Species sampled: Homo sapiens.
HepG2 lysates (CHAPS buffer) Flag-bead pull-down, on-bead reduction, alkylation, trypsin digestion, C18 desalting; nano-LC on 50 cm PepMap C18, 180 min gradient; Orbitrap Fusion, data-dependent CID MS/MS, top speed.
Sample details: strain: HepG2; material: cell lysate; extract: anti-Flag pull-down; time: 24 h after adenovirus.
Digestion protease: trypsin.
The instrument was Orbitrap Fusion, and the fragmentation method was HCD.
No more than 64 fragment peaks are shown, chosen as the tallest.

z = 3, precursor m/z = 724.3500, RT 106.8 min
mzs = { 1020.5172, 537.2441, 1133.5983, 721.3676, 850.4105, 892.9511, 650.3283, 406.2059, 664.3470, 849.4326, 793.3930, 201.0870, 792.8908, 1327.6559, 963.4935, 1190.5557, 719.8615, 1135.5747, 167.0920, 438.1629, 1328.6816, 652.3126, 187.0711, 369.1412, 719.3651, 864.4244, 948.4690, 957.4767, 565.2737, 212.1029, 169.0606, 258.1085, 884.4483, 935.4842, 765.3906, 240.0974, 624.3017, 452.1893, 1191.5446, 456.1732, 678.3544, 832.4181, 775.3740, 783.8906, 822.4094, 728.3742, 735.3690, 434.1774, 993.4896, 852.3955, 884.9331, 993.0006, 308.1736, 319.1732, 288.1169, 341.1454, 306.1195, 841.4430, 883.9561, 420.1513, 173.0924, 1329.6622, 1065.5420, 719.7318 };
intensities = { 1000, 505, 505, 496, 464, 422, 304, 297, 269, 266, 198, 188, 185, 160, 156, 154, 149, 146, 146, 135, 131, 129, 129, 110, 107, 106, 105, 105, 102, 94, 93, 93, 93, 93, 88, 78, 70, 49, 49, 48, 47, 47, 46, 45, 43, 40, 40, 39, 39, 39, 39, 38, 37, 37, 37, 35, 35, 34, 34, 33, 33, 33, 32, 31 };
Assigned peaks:
m/z 319.1732: y_3
m/z 406.2059: y_4
m/z 537.2441: y_5
m/z 650.3283: y_6
m/z 721.3676: y_7
m/z 850.4105: y_8
m/z 963.4935: y_9
m/z 1020.5172: y_10
m/z 1133.5983: y_11
m/z 664.3470: y_12^2
m/z 728.3742: y_13^2
m/z 792.8908: y_14^2
m/z 849.4326: y_15^2
m/z 892.9511: y_16^2
m/z 957.4767: y_17^2
m/z 993.0006: y_18^2
m/z 187.0711: b_2
m/z 258.1085: b_3
m/z 719.3651: y_13-H2O^2
m/z 719.8615: y_13-NH3^2
m/z 783.8906: y_14-H2O^2
m/z 883.9561: y_16-H2O^2
m/z 884.4483: y_16-NH3^2
m/z 948.4690: y_17-H2O^2
m/z 169.0606: b_2-H2O
m/z 240.0974: b_3-H2O
m/z 369.1412: b_4-H2O
m/z 456.1732: b_5-H2O
m/z 1190.5557: b_11-H2O
m/z 652.3126: b_12-H2O^2
m/z 173.0924: int. AE-CO
m/z 201.0870: int. AE
m/z 288.1169: int. AES
m/z 308.1736: int. H[+57.0215]L
m/z 434.1774: int. EQH[+57.0215]-H2O
m/z 452.1893: int. EQH[+57.0215]
m/z 565.2737: int. LEQH[+57.0215]
m/z 793.3930: y_14^2+i
Peptide: EGAESLEQH[+57.0215]LGLEALMSSGR
P(correct): 90%
PTMs: carbamidomethylation on H9
Error: -2.0 ppm
Cleavages seen: 16 of 19
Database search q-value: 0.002
From protein: Sestrin-2 (SESN2, P58004)
Residues: 56-75
Measured neutral mass: 2170.028 Da